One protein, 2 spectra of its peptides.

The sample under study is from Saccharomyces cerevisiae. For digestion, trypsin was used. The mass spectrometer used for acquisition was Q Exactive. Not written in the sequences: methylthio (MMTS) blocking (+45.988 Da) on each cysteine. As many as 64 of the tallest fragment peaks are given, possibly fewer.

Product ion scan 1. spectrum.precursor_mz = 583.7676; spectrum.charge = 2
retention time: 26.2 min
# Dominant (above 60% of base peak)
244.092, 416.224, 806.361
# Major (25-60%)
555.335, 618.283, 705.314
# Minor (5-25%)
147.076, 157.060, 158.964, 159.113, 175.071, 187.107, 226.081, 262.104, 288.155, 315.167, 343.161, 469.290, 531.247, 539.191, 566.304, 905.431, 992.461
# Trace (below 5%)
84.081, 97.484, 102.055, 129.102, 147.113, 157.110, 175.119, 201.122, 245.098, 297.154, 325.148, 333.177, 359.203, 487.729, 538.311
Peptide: SSSVTSSN[Deamidated]GPSR
Assignment confidence: secure, 99%
Marked peaks: 147.076 [a2] | 157.060 [b2-18] | 157.110 [y1-18] | 159.113 [int SV-28] | 175.071 [b2] | 175.119 [y1] | 187.107 [int SV] | 201.122 [int VT] | 244.092 [b3-18] | 262.104 [b3] | 288.155 [int SVT] | 343.161 [b4-18] | 359.203 [y3] | 416.224 [y4] | 487.729 [y10-18^2] | 531.247 [y5] | 618.283 [y6] | 705.314 [y7] | 806.361 [y8] | 905.431 [y9] | 992.461 [y10]

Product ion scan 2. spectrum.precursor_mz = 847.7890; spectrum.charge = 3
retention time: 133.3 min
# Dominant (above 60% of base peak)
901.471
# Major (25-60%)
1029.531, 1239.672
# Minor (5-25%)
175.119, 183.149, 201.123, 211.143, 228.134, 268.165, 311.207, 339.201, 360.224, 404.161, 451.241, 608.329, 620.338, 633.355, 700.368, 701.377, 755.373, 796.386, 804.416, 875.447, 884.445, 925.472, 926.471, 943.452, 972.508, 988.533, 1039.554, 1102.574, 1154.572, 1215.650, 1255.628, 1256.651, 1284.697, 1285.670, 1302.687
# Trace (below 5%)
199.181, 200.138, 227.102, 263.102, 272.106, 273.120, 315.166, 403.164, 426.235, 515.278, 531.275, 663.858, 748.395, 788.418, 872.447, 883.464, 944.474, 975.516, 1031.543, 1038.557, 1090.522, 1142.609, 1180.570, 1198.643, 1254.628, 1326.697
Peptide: KN[Deamidated]SISGLSSLNLSPLGAPGNSSVNVK
Assignment confidence: secure, 98%
Marked peaks: 183.149 [int PL-28] | 200.138 [int LN-28] | 201.123 [int SI] | 211.143 [int PL] | 227.102 [b2-17] | 228.134 [int LN] | 268.165 [int PLG] | 315.166 [int SLN] | 339.201 [int PLGA] | 360.224 [y3] | 426.235 [b4-18] | 451.241 [y9^2] | 515.278 [y11^2] | 531.275 [b5] | 608.329 [b12^2] | 620.338 [y13^2] | 633.355 [y6] | 663.858 [y14^2] | 700.368 [b14^2] | 701.377 [b7] | 748.395 [b15-17^2] | 788.418 [b8] | 804.416 [y8] | 875.447 [b9] | 883.464 [y9-18] | 884.445 [y9-17] | 901.471 [y9] | 972.508 [y10] | 988.533 [b10] | 1029.531 [y11] | 1102.574 [b11] | 1142.609 [y12] | 1198.643 [b12-17] | 1215.650 [b12] | 1239.672 [y13] | 1284.697 [b13-18] | 1285.670 [b13-17] | 1302.687 [b13] | 1326.697 [y14]

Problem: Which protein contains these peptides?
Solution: Arrestin-related trafficking adapter 3 (ALY2, P47029).

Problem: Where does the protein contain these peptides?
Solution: KNSISGLSSLNLSPLGAPGNSSVNVK (164-189), SSSVTSSNGPSR (199-210).

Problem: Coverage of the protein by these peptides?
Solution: Coverage = 38/1046 residues = 4%.